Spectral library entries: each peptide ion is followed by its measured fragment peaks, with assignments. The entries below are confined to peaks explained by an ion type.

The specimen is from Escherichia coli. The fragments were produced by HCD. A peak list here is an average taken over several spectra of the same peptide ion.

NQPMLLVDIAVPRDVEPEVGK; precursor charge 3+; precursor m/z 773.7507
186.1244 | 33 (y2-H2O)
204.1349 | 42 (y2)
226.0828 | 69 (b2-NH3)
243.1096 | 81 (b2)
303.2037 | 33 (y3)
342.1849 | 74 (internal PML)
455.2709 | 36 (internal PMLL)
529.2982 | 54 (y5)
669.3682 | 28 (a6)
697.3669 | 29 (b6)
704.8955 | 24 (y13++)
762.4086 | 32 (y14++)
811.9434 | 44 (y15++)
868.4865 | 48 (y16++)
925.0278 | 45 (y17++)
990.5458 | 28 (y18++)
1039.0743 | 100 (y19++)
1125.5933 | 61 (y10)
1224.6672 | 23 (y11)
1295.7042 | 36 (y12)
1408.7859 | 23 (y13)
1523.8160 | 39 (y14)
How sure: 99%

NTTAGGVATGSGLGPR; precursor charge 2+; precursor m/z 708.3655
175.1198 | 10 (y1)
188.1032 | 22 (a2)
198.0876 | 10 (b2-H2O)
199.0717 | 5 (b2-NH3)
216.0982 | 59 (b2)
299.1357 | 33 (b3-H2O)
317.1460 | 8 (b3)
370.1725 | 22 (b4-H2O)
427.1942 | 4 (b5-H2O)
699.8558 | 7 (precursor-NH3++)
744.4003 | 43 (y8)
815.4374 | 100 (y9)
914.5064 | 19 (y10)
971.5272 | 36 (y11)
1028.5498 | 95 (y12)
1099.5852 | 54 (y13)
1200.6326 | 26 (y14)
How sure: 99%

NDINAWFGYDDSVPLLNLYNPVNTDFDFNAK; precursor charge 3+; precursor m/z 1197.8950
315.1677 | 7 (a3)
324.2293 | 14 (internal PLL)
332.1938 | 11 (y3)
343.1626 | 17 (b3)
372.1675 | 8 (internal NAW)
414.1981 | 5 (internal DINA)
438.2728 | 36 (internal PLLN)
457.2046 | 8 (b4)
479.2617 | 16 (y4)
505.2492 | 6 (internal NLYN)
511.2173 | 11 (b5-NH3)
528.2432 | 30 (b5)
551.3592 | 23 (internal PLLNL)
594.2911 | 12 (y5)
634.2993 | 13 (y11++)
697.2924 | 9 (b6-NH3)
714.3154 | 17 (b6)
741.3575 | 16 (y6)
844.3673 | 12 (b7-NH3)
856.3838 | 14 (y7)
861.3936 | 13 (b7)
918.4167 | 7 (b8)
957.4325 | 20 (y8)
1071.4771 | 38 (y9)
1170.5540 | 17 (y10)
1267.5996 | 100 (y11)
1381.6421 | 52 (y12)
1479.6172 | 13 (b13-H2O)
1480.6173 | 16 (b13-NH3)
1497.6318 | 9 (b13)
1544.7076 | 31 (y13)
1657.7992 | 8 (y14)
1771.8297 | 13 (y15)
2095.0322 | 9 (y18)
How sure: 99%

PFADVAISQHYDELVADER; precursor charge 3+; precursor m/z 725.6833
101.0708 | 13 (immonium Q)
102.0549 | 10 (immonium E)
110.0713 | 55 (immonium H)
112.0870 | 5 (immonium R-NH3)
120.0808 | 49 (immonium F)
136.0758 | 48 (immonium Y)
157.1336 | 11 (internal AI-CO)
158.0922 | 5 (y1-NH3)
171.1128 | 8 (internal VA)
173.1287 | 5 (internal IS-CO)
175.1190 | 35 (y1)
183.1127 | 6 (internal IS-H2O)
185.1285 | 12 (internal AI)
187.0715 | 6 (internal AD)
187.1077 | 9 (internal DV-CO)
191.1180 | 6 (internal FA-CO)
201.1234 | 10 (internal IS)
215.1025 | 8 (internal DV)
216.0980 | 7 (internal SQ)
217.1335 | 100 (a2)
219.1129 | 7 (internal FA)
245.1284 | 42 (b2)
287.1377 | 6 (y2-NH3)
304.1614 | 94 (y2)
316.1658 | 14 (b3)
334.1396 | 20 (internal FAD)
357.1768 | 24 (internal ADVA)
419.1887 | 5 (y3)
431.1921 | 30 (b4)
433.2080 | 5 (internal FADV)
490.2256 | 13 (y4)
502.2663 | 6 (a5)
530.2618 | 6 (b5)
589.2942 | 12 (y5)
601.2990 | 10 (b6)
623.7882 | 9 (y10++)
702.3790 | 11 (y6)
731.3342 | 5 (y12++)
831.4206 | 19 (y7)
946.4474 | 29 (y8)
1109.5109 | 38 (y9)
1246.5701 | 24 (y10)
1374.6313 | 6 (y11)
1461.6595 | 23 (y12)
How sure: 99%

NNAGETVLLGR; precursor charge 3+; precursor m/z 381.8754
84.0449 | 8 (immonium E-H2O)
86.0969 | 100 (immonium L/I)
87.0557 | 6 (a1)
102.0553 | 9 (immonium E)
112.0872 | 4 (immonium R-NH3)
143.1177 | 16 (internal LG-CO)
158.0923 | 9 (y1-NH3)
171.1126 | 5 (internal LG)
173.1284 | 10 (internal TV-CO)
175.1188 | 25 (y1)
199.1804 | 9 (internal LL-CO)
201.1231 | 4 (internal TV)
212.0662 | 5 (b2-NH3)
215.1137 | 10 (y2-NH3)
227.1748 | 3 (internal LL)
229.0928 | 14 (b2)
232.1401 | 27 (y2)
283.1033 | 4 (b3-NH3)
300.1295 | 10 (b3)
328.1972 | 4 (y3-NH3)
345.2241 | 45 (y3)
357.1509 | 3 (b4)
458.3078 | 49 (y4)
557.3767 | 4 (y5)
569.2301 | 3 (b6-H2O)
How sure: 99%